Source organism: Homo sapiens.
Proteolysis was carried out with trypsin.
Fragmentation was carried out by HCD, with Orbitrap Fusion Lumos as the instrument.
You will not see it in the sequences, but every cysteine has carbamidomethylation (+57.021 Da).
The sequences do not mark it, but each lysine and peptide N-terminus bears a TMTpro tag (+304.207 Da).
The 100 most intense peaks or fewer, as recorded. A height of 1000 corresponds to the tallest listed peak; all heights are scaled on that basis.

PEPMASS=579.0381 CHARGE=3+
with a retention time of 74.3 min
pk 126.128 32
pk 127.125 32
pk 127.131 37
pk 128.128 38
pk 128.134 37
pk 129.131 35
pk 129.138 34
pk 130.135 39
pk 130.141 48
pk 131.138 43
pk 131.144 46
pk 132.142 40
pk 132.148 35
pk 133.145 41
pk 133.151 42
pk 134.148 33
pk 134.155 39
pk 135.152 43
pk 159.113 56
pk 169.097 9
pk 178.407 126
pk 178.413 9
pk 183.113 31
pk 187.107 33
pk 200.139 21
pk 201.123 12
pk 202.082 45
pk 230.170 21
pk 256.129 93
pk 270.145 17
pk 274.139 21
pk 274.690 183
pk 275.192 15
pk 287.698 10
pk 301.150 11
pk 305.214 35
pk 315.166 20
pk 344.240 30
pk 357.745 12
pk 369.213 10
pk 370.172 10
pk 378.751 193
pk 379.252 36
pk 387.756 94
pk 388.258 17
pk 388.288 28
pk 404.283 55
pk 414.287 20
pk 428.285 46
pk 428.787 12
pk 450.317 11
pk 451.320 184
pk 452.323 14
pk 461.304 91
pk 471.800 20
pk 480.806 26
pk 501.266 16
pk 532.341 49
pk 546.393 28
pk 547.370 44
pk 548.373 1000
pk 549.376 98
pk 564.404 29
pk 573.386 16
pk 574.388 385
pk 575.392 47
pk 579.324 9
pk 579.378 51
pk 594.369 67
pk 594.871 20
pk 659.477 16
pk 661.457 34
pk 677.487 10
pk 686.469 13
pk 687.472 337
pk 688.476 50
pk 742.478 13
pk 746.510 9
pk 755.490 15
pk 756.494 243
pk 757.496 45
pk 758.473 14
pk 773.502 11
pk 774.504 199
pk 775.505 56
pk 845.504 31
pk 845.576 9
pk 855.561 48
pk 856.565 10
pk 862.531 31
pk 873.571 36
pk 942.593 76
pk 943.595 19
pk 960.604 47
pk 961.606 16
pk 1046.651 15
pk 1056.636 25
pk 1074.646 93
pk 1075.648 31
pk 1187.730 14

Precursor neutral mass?
The neutral mass is 1734.092 Da, from (m/z − 1.00728) × 3.

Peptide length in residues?
Residue count: 11.

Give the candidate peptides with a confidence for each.
VGLISVSNLPK, probability 99%

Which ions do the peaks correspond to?
y(1): 451.320
y(2): 548.373
y(2) 2+: 274.690
y(3): 661.457
y(5): 862.531
b(1): 404.283
b(2): 461.304
b(3): 574.388
b(4): 687.472
b(5): 774.504
b(6): 873.571
b(7): 960.604
b(8): 1074.646
b(9): 1187.730
y(4)-NH3: 758.473
y(5)-NH3: 845.504
b(5)-H2O: 756.494
b(6)-H2O: 855.561
b(7)-H2O: 942.593
b(8)-H2O: 1056.636
a(3): 546.393
a(4): 659.477
a(5): 746.510
a(6): 845.576
a(8): 1046.651
int(SV-CO): 159.113
int(SV-H2O): 169.097
int(IS-H2O): 183.113
int(SV): 187.107
int(IS): 201.123
int(SN): 202.082
int(SVS-H2O): 256.129
int(SVS): 274.139
int(VSN): 301.150
int(SNL): 315.166
intact tag: 305.214
reporter: 126.128
reporter: 127.125
reporter: 127.131
reporter: 128.128
reporter: 128.134
reporter: 129.131
reporter: 129.138
reporter: 130.135
reporter: 130.141
reporter: 131.138
reporter: 131.144
reporter: 132.142
reporter: 132.148
reporter: 133.145
reporter: 133.151
reporter: 134.148
reporter: 134.155
reporter: 135.152
y(2) 2+ isotope: 275.192
y(1) isotope: 452.323
y(2) isotope: 549.376
b(3) isotope: 575.392
b(4) isotope: 688.476
b(5)-H2O isotope: 757.496
b(5) isotope: 775.505
b(6)-H2O isotope: 856.565
b(7)-H2O isotope: 943.595
b(7) isotope: 961.606
b(8) isotope: 1075.648

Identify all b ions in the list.
b1, b2, b3, b4, b5, b6, b7, b8 and b9.

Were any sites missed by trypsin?
Missed sites: 0.